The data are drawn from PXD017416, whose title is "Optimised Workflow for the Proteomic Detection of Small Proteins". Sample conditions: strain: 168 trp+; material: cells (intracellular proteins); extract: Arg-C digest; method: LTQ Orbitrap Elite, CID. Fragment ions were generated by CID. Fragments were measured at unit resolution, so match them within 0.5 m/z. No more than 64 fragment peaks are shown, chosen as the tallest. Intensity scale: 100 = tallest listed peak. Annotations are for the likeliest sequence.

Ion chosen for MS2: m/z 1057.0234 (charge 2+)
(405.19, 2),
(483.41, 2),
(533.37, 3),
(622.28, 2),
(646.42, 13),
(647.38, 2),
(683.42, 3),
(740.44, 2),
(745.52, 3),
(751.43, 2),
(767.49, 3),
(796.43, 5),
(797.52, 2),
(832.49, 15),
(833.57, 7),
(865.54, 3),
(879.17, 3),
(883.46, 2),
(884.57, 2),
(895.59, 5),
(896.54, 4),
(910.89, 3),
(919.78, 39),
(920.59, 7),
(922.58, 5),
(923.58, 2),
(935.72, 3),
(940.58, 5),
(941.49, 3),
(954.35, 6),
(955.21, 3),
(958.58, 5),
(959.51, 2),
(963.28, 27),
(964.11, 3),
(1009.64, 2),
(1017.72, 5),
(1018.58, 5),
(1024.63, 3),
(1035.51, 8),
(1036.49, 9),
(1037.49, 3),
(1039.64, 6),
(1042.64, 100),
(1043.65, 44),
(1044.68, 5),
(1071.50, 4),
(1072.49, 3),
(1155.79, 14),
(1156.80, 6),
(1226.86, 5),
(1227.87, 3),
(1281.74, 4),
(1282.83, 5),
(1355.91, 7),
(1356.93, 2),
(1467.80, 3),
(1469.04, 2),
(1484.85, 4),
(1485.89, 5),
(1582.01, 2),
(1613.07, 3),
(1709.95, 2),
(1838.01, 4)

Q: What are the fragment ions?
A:
y3+ 405.19
b5-H2O+ 483.41
y4+ 533.37
y5+ 646.42
y5+ isotope 647.38
b7-H2O+ 740.44
y6+ 745.52
y7+ 832.49
y7+ isotope 833.57
y16++ 919.78
b9-H2O+ 940.58
b9+ 958.58
b9+ isotope 959.51
y17++ 963.28
y9-H2O+ 1024.63
y9+ 1042.64
y9+ isotope 1043.65
b10+ 1071.50
b10+ isotope 1072.49
y10+ 1155.79
y10+ isotope 1156.80
y11+ 1226.86
y11+ isotope 1227.87
b12+ 1281.74
y12+ 1355.91
y12+ isotope 1356.93
y13+ 1484.85
y14+ 1613.07

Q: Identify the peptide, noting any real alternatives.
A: TSSPQQEEALPISVLQEKE
Conf.: 90%

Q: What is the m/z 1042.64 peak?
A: m/z 1042.64 = y9+; the last 9 residues (PISVLQEKE), charge 1+.